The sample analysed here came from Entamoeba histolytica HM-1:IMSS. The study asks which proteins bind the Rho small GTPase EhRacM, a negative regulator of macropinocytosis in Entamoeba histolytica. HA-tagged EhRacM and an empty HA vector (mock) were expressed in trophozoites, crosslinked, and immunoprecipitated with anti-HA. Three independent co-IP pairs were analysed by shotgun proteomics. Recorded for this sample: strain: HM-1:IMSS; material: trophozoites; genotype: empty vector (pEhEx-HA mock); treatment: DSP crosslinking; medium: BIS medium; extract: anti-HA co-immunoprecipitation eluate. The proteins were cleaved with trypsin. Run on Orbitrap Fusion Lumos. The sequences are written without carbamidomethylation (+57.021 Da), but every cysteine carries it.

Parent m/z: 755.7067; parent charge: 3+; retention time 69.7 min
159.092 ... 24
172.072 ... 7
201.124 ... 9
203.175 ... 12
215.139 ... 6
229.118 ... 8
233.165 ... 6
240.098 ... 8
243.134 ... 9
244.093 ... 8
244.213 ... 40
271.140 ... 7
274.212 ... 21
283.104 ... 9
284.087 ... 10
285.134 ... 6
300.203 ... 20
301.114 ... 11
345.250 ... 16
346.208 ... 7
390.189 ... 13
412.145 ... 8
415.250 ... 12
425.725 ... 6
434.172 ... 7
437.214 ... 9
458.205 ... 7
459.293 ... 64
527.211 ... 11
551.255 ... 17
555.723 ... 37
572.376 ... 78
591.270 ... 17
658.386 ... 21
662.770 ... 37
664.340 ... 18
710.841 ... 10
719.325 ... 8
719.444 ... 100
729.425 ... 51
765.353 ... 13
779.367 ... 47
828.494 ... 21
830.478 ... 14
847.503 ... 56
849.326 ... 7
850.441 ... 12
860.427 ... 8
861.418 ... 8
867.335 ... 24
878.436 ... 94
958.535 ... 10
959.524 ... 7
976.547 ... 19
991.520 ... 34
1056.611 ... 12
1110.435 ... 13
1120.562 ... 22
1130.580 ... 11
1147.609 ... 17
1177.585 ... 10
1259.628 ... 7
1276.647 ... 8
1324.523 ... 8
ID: HFHDNSEWGVDLVAAQLQAK
How sure: 99%
Chemical formula: C101H149N29O31
Error: +0.4 ppm
Bonds covered: 11 of 19
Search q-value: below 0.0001
Taxon: Entamoeba histolytica
Precursor neutral mass: 2264.098 Da
Order taken from the database: H1-F2, H3-E7, A15-Q16, Q18-K20
Annotation:
159.092 immonium W
201.124 y2-NH3
271.140 int AAQ
285.134 b2
346.208 y3
434.172 b7++
458.205 int WGVD
459.293 y4
527.211 b8++
555.723 b9++
658.386 y6
662.770 b11++
729.425 y7
828.494 y8
849.326 b7-H2O
867.335 b7
1056.611 y10
1110.435 b9
1324.523 b11